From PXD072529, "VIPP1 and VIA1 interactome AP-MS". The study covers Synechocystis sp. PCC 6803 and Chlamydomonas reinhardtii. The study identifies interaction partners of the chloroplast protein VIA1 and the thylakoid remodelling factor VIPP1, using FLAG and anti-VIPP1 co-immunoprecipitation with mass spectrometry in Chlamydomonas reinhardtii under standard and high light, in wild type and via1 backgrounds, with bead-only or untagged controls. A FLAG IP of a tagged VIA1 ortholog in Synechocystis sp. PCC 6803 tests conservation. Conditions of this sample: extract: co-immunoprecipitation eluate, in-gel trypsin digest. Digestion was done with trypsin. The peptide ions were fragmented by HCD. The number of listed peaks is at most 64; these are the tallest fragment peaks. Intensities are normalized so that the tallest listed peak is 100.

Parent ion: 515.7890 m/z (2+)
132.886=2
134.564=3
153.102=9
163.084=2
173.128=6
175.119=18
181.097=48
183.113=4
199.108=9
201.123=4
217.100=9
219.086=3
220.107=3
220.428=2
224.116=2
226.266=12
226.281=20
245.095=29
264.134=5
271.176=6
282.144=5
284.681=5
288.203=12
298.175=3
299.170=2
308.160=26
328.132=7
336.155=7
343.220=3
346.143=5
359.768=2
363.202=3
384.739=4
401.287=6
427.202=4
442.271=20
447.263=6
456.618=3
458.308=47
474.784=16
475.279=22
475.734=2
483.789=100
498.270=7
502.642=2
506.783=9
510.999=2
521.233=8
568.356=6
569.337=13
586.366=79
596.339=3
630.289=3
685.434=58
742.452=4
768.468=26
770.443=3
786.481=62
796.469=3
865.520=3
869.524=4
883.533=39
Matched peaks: 483.789 = p-CH4SO++, 586.366 = y5+, 786.481 = y7+, 685.434 = y6+, 181.097 = b2-CH4SO+, 458.308 = y4+, 883.533 = y8+, 245.095 = b2+, 768.468 = y7-H2O+, 442.271 = y8++, 175.119 = y1+, 569.337 = y5-NH3+, 288.203 = y2+, 199.108 = internal PT, 217.100 = a2+, 506.783 = p-H2O++, 328.132 = b3-H2O+, 173.128 = internal TV-CO, 401.287 = y3+, 271.176 = y2-NH3+, 282.144 = b3-CH4SO+, 346.143 = b3+, 201.123 = internal TV, 183.113 = internal TV-H2O, 384.739 = y7-H2O++, 427.202 = b4-H2O+, 865.520 = y8-H2O+, 343.220 = y6++, 630.289 = b6+, 298.175 = internal PTV, 596.339 = internal PTVQGI, 299.170 = internal QGI
Proposed peptide: M[Oxidation]PTVQGILR - high, 99%
Modifications: oxidation on M1; Chemical formula: C44H79N13O13S; Calculated monoisotopic mass: 1029.5641 Da; Mass error: -0.6 ppm; Intensity explained: 77%; Cleavages seen: 8 of 8; Protein match: glutamate--tRNA ligase (CHLRE_11g467547v5, A8JF35); Position in protein: 497-505; Taxon: Chlamydomonas reinhardtii; Precursor neutral mass: 1029.563 Da; Stretches of unproven order: none